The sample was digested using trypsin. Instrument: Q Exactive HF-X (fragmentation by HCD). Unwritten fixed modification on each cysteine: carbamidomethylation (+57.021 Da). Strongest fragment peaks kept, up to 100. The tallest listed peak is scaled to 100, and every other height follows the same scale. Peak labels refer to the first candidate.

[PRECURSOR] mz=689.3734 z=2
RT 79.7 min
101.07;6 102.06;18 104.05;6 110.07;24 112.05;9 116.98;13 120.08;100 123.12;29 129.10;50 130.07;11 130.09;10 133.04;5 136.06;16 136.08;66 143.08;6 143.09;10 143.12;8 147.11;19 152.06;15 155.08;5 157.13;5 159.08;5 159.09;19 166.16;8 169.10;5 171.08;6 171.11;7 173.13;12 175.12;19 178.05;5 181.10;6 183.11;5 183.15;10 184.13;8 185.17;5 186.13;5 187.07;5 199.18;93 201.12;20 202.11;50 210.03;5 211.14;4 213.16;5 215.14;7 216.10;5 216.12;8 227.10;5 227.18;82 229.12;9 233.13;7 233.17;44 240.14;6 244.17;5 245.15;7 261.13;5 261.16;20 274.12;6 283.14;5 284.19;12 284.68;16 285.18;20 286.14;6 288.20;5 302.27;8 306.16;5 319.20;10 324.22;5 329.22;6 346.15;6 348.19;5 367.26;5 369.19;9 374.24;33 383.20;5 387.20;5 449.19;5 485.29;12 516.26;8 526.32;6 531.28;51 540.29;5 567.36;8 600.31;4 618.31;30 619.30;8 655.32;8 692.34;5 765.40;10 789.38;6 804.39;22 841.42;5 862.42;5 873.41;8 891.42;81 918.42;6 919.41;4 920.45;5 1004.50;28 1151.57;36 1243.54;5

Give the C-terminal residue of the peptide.
Lysine, K.

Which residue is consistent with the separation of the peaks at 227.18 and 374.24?
A gap of 147.06 fits phenylalanine (F), residue mass 147.07.

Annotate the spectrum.
y1: 147.11
y3: 319.20
y5: 531.28
y6: 618.31
y7: 804.39
y8: 891.42
y9: 1004.50
y10: 1151.57
b2: 227.18
b3: 374.24
y1-18: 129.10
y1-17: 130.09
y2-17: 201.12
y8-18: 873.41
a2: 199.18
int IF-28: 233.17
int IF: 261.16
int SW: 274.12
int FIS: 348.19
int ISW: 387.20
imm F: 120.08
imm W: 159.09

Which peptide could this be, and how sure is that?
- LIFISWSPDTAK - very high, 99%

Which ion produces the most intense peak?
You are looking at imm F at m/z 120.08, which corresponds to the immonium ion of phenylalanine.